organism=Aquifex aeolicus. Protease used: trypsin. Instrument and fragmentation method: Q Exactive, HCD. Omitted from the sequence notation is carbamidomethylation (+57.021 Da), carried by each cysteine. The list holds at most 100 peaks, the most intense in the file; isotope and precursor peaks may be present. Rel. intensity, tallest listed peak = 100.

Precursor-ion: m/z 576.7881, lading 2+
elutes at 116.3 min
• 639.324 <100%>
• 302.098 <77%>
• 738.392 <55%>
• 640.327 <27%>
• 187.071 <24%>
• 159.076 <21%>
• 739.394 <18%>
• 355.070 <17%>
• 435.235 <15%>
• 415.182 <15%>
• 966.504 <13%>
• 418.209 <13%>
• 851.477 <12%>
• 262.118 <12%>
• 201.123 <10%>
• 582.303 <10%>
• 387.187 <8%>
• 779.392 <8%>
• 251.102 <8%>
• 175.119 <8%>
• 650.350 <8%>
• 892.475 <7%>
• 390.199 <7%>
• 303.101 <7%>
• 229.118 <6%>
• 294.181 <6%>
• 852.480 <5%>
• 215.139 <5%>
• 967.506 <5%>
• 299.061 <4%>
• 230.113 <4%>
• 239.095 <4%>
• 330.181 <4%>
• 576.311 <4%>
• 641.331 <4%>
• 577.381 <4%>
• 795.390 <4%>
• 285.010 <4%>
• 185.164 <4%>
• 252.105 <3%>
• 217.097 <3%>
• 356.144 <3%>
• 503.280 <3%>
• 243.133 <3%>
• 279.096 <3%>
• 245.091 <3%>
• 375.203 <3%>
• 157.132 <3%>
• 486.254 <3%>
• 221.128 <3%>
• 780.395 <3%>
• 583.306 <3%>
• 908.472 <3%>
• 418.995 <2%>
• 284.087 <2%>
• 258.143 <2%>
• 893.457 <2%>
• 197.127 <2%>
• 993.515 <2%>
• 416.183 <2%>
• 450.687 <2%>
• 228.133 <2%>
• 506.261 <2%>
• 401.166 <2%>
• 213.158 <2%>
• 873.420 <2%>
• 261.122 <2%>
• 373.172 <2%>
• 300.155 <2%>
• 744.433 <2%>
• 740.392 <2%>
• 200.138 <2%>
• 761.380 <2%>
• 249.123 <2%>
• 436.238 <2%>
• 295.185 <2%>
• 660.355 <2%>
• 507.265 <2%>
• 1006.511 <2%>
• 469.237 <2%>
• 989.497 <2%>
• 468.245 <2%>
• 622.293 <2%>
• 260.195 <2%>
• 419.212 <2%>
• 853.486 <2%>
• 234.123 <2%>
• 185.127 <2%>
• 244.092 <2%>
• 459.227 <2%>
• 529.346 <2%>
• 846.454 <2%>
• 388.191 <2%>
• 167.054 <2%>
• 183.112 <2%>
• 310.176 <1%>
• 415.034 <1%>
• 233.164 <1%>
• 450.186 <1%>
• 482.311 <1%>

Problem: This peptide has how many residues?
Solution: 10 amino acid residues.

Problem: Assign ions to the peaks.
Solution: 175.119: y1, 435.235: y3, 582.303: y4, 639.324: y5, 738.392: y6, 851.477: y7, 966.504: y8, 187.071: b2, 302.098: b3, 415.182: b4, 418.209: y3-NH3, 622.293: y5-NH3, 284.087: b3-H2O, 159.076: a2, 387.187: a4, 185.164: LV-CO internal, 201.123: DL-CO internal, 213.158: LV internal, 229.118: DL internal, 261.122: PY internal, 300.155: ADL internal, 303.101: b3 M+1, 388.191: a4 M+1, 416.183: b4 M+1, 419.212: y3-NH3 M+1, 436.238: y3 M+1, 583.306: y4 M+1, 640.327: y5 M+1, 641.331: y5 M+2, 739.394: y6 M+1, 740.392: y6 M+2, 852.480: y7 M+1, 853.486: y7 M+2, 967.506: y8 M+1

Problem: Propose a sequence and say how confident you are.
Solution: DADLVGFPYR
Probability correct: 0.99
Competing matches: none found

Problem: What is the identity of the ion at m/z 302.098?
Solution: The ion b3 gives the peak at m/z 302.098; it corresponds to the first 3 residues (DAD), charge 1+.

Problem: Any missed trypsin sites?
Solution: No missed sites.

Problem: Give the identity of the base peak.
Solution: At m/z 639.324 the ion is y5, which denotes the last 5 residues (GFPYR), charge 1+.

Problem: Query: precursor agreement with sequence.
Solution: The error is +0.5 ppm, given a calculated m/z of 576.7878.